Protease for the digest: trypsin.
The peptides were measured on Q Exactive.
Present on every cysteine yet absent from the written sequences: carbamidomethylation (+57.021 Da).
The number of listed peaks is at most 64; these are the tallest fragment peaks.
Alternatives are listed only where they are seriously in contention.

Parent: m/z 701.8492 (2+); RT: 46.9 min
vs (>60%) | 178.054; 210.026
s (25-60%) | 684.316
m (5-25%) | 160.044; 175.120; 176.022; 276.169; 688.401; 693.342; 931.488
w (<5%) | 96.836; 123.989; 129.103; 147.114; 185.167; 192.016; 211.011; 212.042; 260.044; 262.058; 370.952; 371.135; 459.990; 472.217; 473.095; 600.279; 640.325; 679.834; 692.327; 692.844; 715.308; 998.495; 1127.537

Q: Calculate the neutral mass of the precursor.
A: The neutral mass is 1401.684 Da, from (m/z − 1.00728) × 2.

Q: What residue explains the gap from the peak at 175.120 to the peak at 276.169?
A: The difference is 101.049, which corresponds to threonine (T), residue mass 101.048.

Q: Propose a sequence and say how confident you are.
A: RAEDQDAVIETR, secure, 99%

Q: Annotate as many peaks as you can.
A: y1 at 175.120 | y2 at 276.169 | b4 at 472.217 | b5 at 600.279 | y6 at 688.401 | precursor-H2O^2 at 692.844 | precursor-NH3^2 at 693.342 | b6 at 715.308 | y8 at 931.488 | b9 at 998.495 | b10 at 1127.537